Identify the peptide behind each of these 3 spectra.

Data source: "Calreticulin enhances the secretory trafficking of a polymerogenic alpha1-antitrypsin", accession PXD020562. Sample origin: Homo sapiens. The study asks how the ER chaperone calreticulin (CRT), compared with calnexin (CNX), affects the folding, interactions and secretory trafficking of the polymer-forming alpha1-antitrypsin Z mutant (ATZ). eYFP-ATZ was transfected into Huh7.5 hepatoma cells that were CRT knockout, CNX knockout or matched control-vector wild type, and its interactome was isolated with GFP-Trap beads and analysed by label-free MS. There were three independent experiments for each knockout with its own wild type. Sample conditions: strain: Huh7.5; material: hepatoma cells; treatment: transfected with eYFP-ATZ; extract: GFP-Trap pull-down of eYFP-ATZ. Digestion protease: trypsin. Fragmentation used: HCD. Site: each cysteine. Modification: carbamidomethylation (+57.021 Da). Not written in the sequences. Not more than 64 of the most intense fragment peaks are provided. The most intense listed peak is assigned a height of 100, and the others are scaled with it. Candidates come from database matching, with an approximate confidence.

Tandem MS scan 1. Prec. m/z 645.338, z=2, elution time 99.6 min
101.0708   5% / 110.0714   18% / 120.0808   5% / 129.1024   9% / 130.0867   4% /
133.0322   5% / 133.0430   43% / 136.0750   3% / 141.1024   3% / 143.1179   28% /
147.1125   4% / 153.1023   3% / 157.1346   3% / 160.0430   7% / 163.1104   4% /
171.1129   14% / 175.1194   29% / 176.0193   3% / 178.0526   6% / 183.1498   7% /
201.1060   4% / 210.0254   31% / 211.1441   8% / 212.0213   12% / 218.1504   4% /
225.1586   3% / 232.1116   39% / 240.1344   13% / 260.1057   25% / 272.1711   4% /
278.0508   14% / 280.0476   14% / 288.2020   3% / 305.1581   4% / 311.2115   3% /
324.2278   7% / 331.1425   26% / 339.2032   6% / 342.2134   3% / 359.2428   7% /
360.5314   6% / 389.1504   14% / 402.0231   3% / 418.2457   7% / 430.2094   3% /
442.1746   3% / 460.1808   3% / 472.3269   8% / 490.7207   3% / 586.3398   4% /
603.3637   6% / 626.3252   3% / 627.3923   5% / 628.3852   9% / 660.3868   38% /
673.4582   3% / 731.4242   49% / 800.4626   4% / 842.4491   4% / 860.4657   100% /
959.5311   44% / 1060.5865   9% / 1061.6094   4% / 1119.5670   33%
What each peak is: 133.0430 is imm. C(cam); 143.1179 is a2; 153.1023 is b2-H2O; 171.1129 is b2; 175.1194 is y1; 232.1116 is internal VC-CO; 260.1057 is internal VC; 288.2020 is y2; 331.1425 is b3; 342.2134 is y3-NH3; 359.2428 is y3; 389.1504 is internal CVE; 430.2094 is b4; 472.3269 is y4; 586.3398 is y5-NH3; 603.3637 is y5; 660.3868 is y6; 731.4242 is y7; 842.4491 is y8-H2O; 860.4657 is y8; 959.5311 is y9; 1119.5670 is y10
Plausible peptides:
1. AVCVEAGMIALR (very strong)
Explained intensity: 66%

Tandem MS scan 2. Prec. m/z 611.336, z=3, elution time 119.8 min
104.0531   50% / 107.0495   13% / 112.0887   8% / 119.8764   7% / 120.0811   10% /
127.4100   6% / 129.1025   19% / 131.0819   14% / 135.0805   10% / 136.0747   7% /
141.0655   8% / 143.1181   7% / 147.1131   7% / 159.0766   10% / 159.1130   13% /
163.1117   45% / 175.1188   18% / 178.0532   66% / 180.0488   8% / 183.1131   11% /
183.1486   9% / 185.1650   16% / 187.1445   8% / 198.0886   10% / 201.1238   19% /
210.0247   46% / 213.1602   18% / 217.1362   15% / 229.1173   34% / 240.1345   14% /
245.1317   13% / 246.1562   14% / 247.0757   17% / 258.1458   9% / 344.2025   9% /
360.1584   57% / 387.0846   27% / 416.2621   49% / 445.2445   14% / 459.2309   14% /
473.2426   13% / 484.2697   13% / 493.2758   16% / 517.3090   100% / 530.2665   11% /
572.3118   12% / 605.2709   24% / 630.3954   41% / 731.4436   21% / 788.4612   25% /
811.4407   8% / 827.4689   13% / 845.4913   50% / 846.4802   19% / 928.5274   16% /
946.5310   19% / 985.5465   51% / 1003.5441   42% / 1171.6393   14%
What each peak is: 104.0531 is imm. M; 131.0819 is internal AS-CO; 141.0655 is internal AS-H2O; 159.0766 is internal AS; 175.1188 is y1; 185.1650 is internal LV-CO; 201.1238 is a2; 213.1602 is internal LV; 217.1362 is internal ML-CO; 229.1173 is b2; 240.1345 is internal VAS-H2O; 245.1317 is internal ML; 246.1562 is y2; 247.0757 is internal DM; 258.1458 is internal VAS; 344.2025 is internal MLV; 360.1584 is b3; 416.2621 is y4; 445.2445 is a4; 473.2426 is b4; 493.2758 is y11-H2O++; 517.3090 is y5; 572.3118 is b5; 630.3954 is y6; 731.4436 is y7; 788.4612 is y8; 811.4407 is b8-H2O; 827.4689 is y9-H2O; 845.4913 is y9; 928.5274 is y10-H2O; 946.5310 is y10; 985.5465 is y11-H2O; 1003.5441 is y11; 1171.6393 is y13-H2O
Plausible peptides:
1. LDMLVASVGTGGTITGIAR (very strong)
Explained intensity: 67%

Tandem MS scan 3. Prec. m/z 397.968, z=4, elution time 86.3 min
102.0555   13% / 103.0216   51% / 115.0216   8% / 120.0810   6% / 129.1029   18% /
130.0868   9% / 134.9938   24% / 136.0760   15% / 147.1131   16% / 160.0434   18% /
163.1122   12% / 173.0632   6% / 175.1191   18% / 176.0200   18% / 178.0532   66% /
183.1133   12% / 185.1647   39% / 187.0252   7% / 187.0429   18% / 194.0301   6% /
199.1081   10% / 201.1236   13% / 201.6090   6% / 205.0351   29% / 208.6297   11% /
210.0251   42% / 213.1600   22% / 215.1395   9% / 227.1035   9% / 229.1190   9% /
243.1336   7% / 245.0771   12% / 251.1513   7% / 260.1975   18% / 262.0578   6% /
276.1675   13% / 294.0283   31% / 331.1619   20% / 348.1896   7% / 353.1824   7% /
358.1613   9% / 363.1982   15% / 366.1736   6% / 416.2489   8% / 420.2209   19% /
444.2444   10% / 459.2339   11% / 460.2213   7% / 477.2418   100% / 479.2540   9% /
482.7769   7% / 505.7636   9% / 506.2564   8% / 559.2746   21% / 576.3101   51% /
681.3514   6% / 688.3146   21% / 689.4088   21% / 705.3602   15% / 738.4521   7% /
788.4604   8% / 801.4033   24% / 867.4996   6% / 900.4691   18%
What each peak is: 102.0555 is imm. E; 175.1191 is y1; 199.1081 is b2-NH3; 201.6090 is y4-H2O++; 276.1675 is y2; 331.1619 is b3; 358.1613 is internal IDE; 363.1982 is y3; 416.2489 is a4; 420.2209 is y4; 444.2444 is b4; 459.2339 is y5-H2O; 477.2418 is y5; 559.2746 is b5; 576.3101 is y6; 688.3146 is b6; 788.4604 is y8; 801.4033 is b7; 900.4691 is b8
Plausible peptides:
1. KSDIDEIVLVGGSTR (very strong)
Explained intensity: 36%